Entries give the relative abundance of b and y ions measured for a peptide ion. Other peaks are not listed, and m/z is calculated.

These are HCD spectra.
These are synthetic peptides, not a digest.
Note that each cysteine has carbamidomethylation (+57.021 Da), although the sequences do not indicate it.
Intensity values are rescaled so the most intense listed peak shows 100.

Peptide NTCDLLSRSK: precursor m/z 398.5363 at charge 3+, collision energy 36
147.113 7 y1+
216.098 6 b2+
234.145 6 y2+
239.143 10 y4++
295.685 15 y5++
352.227 8 y6++
390.246 7 y3+
409.740 8 y7++
477.278 100 y4+
489.755 3 y8++
590.362 72 y5+
703.446 25 y6+
818.473 17 y7+
978.504 1 y8+

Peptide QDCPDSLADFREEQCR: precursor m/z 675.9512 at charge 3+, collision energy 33
175.119 4 y1+
244.093 13 b2+
335.150 1 y2+
404.123 6 b3+
439.201 1 y6++
463.208 5 y3+
512.735 90 y7++
570.249 7 y8++
592.251 3 y4+
605.767 15 y9++
662.309 11 y10++
705.825 57 y11++
721.293 5 y5+
763.339 29 y12++
811.865 100 y13++
891.880 24 y14++
949.394 9 y15++
1024.463 2 y7+

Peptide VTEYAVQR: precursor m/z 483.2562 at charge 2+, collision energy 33
175.119 22 y1+
201.123 22 b2+
303.178 15 y2+
318.677 2 y5++
330.166 3 b3+
402.246 19 y3+
433.722 1 y7++
473.283 44 y4+
636.346 82 y5+
765.389 100 y6+
866.437 51 y7+

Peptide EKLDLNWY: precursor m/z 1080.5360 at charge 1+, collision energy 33
258.145 41 b2+
368.160 33 y2+
371.229 100 b3+
482.203 10 y3+
486.256 99 b4+
599.340 86 b5+
713.383 69 b6+
899.462 59 b7+
951.493 16 y7+

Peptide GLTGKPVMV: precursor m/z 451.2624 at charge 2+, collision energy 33
118.086 72 y1+
171.113 57 b2+
249.127 76 y2+
272.160 13 b3+
287.175 31 y5++
348.195 4 y3+
366.210 4 y7++
392.723 2 b8++
445.248 100 y4+
457.277 15 b5+
554.330 6 b6+
573.343 13 y5+
630.364 27 y6+
653.398 54 b7+
731.412 52 y7+
784.439 15 b8+

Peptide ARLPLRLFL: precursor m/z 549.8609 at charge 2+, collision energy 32
132.102 14 y1+
228.146 34 b2+
279.170 28 y2+
341.230 10 b3+
354.237 41 b6++
379.750 14 y6++
410.779 10 b7++
436.292 3 y7++
484.314 24 b8++
514.342 3 y8++
548.355 3 y4+
551.366 10 b5+
661.440 7 y5+
758.492 100 y6+
871.576 69 y7+

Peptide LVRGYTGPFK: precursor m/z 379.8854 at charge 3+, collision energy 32
147.113 76 y1+
185.134 2 b3++
196.121 20 y3++
213.160 5 b2+
224.631 8 y4++
275.155 3 y5++
294.181 49 y2+
345.700 1 b6++
369.261 10 b3+
374.211 2 b7++
391.234 50 y3+
426.282 17 b4+
448.255 100 y4+
463.248 22 y8++
512.782 85 y9++
549.303 32 y5+
589.346 33 b5+
690.393 3 b6+
712.366 1 y6+
747.415 16 b7+
769.388 5 y7+

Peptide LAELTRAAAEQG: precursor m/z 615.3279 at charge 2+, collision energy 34
185.128 100 b2+
204.098 45 y2+
314.171 45 b3+
333.140 4 y3+
378.224 3 b7++
404.178 3 y4+
413.743 4 b8++
427.255 3 b4+
449.261 2 b9++
475.215 1 y5+
513.783 2 b10++
528.303 1 b5+
684.404 13 b6+
702.353 11 y7+
755.441 9 b7+
803.401 31 y8+
826.478 32 b8+
897.515 39 b9+
916.485 27 y9+
1026.558 71 b10+
1045.527 41 y10+
1116.564 19 y11+

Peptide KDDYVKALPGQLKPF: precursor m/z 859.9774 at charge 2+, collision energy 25
244.129 3 b2+
263.139 53 y2+
359.156 7 b3+
391.234 10 y3+
504.318 2 y4+
522.219 3 b4+
608.322 10 b11++
621.288 16 b5+
664.864 27 b12++
680.903 2 y12++
728.912 100 b13++
738.417 8 y13++
749.383 9 b6+
777.438 9 b14++
786.451 30 y7+
795.930 7 y14++
820.420 8 b7+
899.535 6 y8+
933.504 43 b8+
970.572 10 y9+
1098.667 9 y10+
1197.735 2 y11+
1215.637 8 b11+
1328.721 13 b12+
1360.799 2 y12+
1456.816 19 b13+

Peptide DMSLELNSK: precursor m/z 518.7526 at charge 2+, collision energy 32
147.113 14 y1+
234.145 15 y2+
247.075 31 b2+
334.107 12 b3+
348.188 22 y3+
352.203 1 y6++
447.191 2 b4+
461.272 23 y4+
590.314 36 y5+
703.398 26 y6+
790.430 100 y7+

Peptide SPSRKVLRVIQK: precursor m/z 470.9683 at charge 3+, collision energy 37
147.113 48 y1+
185.092 14 b2+
275.171 6 y2+
328.198 6 b6++
428.225 8 b4+
462.791 100 b8++
512.325 46 b9++
556.320 12 b5+
568.867 62 b10++
613.906 13 y10++
632.896 75 b11++
662.433 26 y11++
756.509 6 y6+
768.473 4 b7+
855.577 6 y7+

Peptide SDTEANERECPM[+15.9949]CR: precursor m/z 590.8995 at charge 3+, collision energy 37
175.119 16 y1+
203.066 67 b2+
290.123 6 y4++
304.114 14 b3+
335.150 12 y2+
512.710 12 y7++
577.231 12 y8++
579.238 27 y4+
634.252 33 y9++
669.771 100 y10++
734.292 51 y11++
739.268 8 y5+
747.279 4 b7+
784.816 49 y12++
842.330 8 y13++
868.311 6 y6+

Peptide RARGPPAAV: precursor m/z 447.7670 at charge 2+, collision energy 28
118.086 44 y1+
189.123 57 y2+
228.146 12 b2+
318.190 20 b6++
353.709 36 b7++
357.213 13 y4+
384.247 19 b3+
389.228 79 b8++
441.268 37 b4+
454.266 100 y5+
511.287 15 y6+
738.426 24 y8+

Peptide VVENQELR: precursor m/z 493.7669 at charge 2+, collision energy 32
175.119 14 y1+
199.144 18 b2+
288.203 12 y2+
328.187 1 b3+
417.246 5 y3+
545.304 7 y4+
659.347 30 y5+
788.390 100 y6+
887.458 21 y7+